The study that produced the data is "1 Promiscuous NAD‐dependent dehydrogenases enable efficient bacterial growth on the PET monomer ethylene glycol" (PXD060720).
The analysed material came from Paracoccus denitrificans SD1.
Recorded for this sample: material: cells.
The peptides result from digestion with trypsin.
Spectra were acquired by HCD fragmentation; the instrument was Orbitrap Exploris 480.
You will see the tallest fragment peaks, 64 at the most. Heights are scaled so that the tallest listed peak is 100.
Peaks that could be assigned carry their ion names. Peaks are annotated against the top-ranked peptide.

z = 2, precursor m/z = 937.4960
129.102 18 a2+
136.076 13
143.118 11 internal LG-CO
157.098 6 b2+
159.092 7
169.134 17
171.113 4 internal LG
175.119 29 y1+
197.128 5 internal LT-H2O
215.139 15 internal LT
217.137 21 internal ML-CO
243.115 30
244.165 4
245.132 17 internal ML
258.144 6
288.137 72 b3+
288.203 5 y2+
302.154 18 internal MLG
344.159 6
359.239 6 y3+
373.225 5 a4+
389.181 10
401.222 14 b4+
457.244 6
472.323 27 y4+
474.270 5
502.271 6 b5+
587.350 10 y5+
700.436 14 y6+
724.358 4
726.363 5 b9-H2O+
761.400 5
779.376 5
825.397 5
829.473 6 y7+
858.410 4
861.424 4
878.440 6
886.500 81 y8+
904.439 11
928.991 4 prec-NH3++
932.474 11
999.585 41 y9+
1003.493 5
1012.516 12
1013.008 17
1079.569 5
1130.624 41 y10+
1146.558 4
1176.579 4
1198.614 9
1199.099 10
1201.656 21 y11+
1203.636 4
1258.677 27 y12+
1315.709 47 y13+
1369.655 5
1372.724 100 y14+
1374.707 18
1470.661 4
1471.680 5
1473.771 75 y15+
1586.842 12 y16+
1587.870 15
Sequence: GVMLTGGGAMLGELDLALR
Conf.: high
Molecular formula: C80H140N22O25S2 | Calculated mass: 1872.9801 Da | Intensity explained: 73% | Cleavages seen: 17 of 18 | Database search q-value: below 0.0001